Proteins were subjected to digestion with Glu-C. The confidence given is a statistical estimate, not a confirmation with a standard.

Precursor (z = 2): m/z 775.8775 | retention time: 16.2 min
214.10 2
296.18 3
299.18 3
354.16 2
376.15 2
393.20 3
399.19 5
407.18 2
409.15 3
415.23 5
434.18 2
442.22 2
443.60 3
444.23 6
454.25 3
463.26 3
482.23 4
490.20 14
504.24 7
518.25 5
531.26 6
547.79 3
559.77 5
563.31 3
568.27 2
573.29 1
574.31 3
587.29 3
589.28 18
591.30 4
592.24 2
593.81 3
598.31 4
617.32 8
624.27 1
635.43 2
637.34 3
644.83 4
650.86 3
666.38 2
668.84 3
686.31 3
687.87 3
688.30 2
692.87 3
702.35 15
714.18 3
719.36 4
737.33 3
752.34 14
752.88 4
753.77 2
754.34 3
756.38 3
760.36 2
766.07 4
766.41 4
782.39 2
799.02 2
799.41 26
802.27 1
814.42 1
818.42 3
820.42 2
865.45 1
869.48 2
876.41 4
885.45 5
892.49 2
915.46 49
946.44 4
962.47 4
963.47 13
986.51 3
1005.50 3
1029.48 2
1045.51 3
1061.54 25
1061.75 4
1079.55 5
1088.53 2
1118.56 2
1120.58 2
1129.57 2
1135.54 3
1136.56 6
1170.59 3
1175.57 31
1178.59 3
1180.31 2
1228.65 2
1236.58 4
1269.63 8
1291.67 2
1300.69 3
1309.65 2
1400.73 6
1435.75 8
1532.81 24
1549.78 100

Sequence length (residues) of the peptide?
Residue count: 14.

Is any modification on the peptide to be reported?
No, none to report.

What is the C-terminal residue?
Glutamate (E)

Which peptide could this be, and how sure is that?
RNQDATIYVGGLDE, probability 99%

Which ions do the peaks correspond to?
531.26 b9++, 589.28 y6, 644.83 b12++, 686.31 b6, 702.35 b13++, 752.34 y7, 782.39 b7-NH3, 799.41 b7, 962.47 b8, 1061.54 b9, 1118.56 b10, 1175.57 b11